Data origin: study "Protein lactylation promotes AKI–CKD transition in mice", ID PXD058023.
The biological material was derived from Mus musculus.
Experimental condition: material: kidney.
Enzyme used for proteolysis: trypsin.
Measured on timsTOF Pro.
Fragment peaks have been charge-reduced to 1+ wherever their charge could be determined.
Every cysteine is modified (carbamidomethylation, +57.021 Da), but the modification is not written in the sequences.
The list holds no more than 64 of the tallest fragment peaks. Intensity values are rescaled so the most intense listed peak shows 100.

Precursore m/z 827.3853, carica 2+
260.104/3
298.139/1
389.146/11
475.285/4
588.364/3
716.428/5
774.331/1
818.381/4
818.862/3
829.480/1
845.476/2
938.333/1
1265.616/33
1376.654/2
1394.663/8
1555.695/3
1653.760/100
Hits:
- VCEPCYEQLNK(hib)K (90%)
Mods: hydroxyisobutyrylation on K11
Monoisotopic mass: 1652.7538 Da
Precursor mass error: +1.3 ppm
Intensity explained: 97%
Bonds covered: 6 of 11
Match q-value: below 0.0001
Taxon: Mus musculus
Precursor neutral mass: 1652.756 Da
Order not fixed by the main ion series: V1-C2, P4-Y6, N10-K12
Matched peaks:
- y3, 475.285
- y4, 588.364
- y5, 716.428
- y6, 845.476
- y9, 1265.616
- y10, 1394.663
- b2, 260.104
- b3, 389.146
- b7, 938.333
- y10-H2O, 1376.654
- parent-H2O^2, 818.381
- parent-NH3^2, 818.862
- parent, 1653.760